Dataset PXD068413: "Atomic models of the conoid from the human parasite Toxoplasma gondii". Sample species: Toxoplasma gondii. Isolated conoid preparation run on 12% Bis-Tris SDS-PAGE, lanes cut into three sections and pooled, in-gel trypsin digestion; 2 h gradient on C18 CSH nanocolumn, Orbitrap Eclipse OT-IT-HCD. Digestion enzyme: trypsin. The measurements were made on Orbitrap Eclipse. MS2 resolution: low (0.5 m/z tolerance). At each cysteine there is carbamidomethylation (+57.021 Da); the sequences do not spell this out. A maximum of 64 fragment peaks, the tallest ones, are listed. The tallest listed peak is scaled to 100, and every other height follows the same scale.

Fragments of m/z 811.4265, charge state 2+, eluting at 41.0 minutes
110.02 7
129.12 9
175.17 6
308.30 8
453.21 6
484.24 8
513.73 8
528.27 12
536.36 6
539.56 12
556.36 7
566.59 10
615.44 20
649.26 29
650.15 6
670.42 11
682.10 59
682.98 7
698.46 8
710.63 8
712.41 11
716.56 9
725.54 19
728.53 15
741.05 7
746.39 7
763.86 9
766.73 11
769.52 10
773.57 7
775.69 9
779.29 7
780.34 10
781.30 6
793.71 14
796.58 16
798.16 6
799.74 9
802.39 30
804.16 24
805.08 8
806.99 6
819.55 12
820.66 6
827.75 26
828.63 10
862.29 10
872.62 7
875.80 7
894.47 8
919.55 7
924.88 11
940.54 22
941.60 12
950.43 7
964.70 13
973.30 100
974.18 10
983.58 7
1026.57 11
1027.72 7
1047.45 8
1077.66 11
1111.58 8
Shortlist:
* ATSPGMHLVLSPQQR - 0.99
Modifications: none; Calculated mass: 1620.8406 Da; Matched intensity: 33%; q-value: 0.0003; Species: Toxoplasma gondii; Measured neutral mass: 1620.838 Da
Annotation:
mz,ion
110.02,H immonium
175.17,y1
528.27,y4
539.56,y9 2+
615.44,y5
682.10,y12 2+
725.54,y13 2+
728.53,y6
802.39,prec-H2O 2+
827.75,y7
828.63,y7 13C
894.47,b9
940.54,y8
941.60,y8 13C
1077.66,y9